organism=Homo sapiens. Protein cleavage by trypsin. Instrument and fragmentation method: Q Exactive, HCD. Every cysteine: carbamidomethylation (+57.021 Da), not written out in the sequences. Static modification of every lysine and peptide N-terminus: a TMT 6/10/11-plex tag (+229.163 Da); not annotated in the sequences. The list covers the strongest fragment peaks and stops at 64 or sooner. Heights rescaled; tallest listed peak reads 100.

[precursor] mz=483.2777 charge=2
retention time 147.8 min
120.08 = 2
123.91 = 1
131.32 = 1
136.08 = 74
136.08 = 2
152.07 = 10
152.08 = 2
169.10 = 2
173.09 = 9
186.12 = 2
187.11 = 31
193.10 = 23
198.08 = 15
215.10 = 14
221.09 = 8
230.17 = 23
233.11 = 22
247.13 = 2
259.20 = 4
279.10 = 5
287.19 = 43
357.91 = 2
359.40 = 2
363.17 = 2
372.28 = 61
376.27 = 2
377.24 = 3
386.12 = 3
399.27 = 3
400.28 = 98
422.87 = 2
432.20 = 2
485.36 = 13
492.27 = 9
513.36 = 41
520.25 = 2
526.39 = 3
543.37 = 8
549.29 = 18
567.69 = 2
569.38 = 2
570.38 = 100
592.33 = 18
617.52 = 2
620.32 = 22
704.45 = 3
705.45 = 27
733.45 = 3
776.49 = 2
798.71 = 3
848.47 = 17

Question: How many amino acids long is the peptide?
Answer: The peptide has 7 residues.

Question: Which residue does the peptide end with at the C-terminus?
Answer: It is valine (V).

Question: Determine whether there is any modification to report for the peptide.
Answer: No, none.

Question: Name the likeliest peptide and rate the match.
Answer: GIIGYDV (98%)

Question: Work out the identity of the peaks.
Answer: 570.38 [b4+], 400.28 [b2+], 136.08 [imm Y], 372.28 [a2+], 287.19 [b1+], 513.36 [b3+], 705.45 [a5+], 230.17 [tag ion], 193.10 [GY-CO internal], 233.11 [y2+], 848.47 [b6+], 215.10 [y2-H2O+], 485.36 [a3+], 221.09 [GY internal], 279.10 [YD internal], 259.20 [a1+], 733.45 [b5+]

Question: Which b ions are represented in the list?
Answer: b1, b2, b3, b4, b5 and b6.